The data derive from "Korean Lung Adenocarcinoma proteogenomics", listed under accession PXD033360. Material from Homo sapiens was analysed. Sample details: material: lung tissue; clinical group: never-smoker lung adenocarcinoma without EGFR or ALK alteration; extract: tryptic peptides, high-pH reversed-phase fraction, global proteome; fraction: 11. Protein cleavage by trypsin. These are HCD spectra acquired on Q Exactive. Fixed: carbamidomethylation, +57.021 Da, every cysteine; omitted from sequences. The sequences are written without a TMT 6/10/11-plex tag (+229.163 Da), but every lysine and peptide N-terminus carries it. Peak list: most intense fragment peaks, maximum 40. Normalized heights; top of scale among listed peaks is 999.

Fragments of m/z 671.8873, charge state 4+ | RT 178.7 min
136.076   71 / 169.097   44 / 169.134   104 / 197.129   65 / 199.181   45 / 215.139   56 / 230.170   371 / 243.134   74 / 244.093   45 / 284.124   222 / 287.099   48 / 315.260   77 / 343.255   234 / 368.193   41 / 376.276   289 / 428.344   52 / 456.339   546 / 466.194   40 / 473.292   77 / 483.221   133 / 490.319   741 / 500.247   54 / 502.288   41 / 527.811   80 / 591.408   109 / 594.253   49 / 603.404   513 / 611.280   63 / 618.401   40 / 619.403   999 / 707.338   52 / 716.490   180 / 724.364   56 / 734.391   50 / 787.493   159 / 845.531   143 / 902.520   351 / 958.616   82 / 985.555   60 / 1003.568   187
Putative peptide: LLYPADTPVGNDQLLEILNK (prob. 0.99)
PTMs: only the fixed ones
Protein's organism: Homo sapiens
Observed mass: 2683.520 Da
Identified fragments:
136.076   71 (immonium Y) / 169.097   44 (internal-PA) / 169.134   104 (internal-PV-CO) / 197.129   65 (internal-PV) / 199.181   45 (none) / 215.139   56 (internal-LE-CO) / 230.170   371 (tag ion) / 243.134   74 (internal-LE) / 244.093   45 (internal-DQ) / 284.124   222 (internal-PAD) / 287.099   48 (internal-GND) / 315.260   77 (a1+) / 343.255   234 (b1+) / 368.193   41 (internal-PVGN) / 376.276   289 (y1+) / 428.344   52 (a2+) / 456.339   546 (b2+) / 466.194   40 (none) / 473.292   77 (y2-NH3+) / 483.221   133 (internal-PVGND) / 490.319   741 (y2+) / 500.247   54 (none) / 502.288   41 (none) / 527.811   80 (none) / 591.408   109 (a3+) / 594.253   49 (none) / 603.404   513 (y3+) / 611.280   63 (internal-PVGNDQ) / 618.401   40 (none) / 619.403   999 (b3+) / 707.338   52 (none) / 716.490   180 (y4+) / 724.364   56 (none) / 734.391   50 (none) / 787.493   159 (b5+) / 845.531   143 (y5+) / 902.520   351 (b6+) / 958.616   82 (y6+) / 985.555   60 (b7-H2O+) / 1003.568   187 (b7+)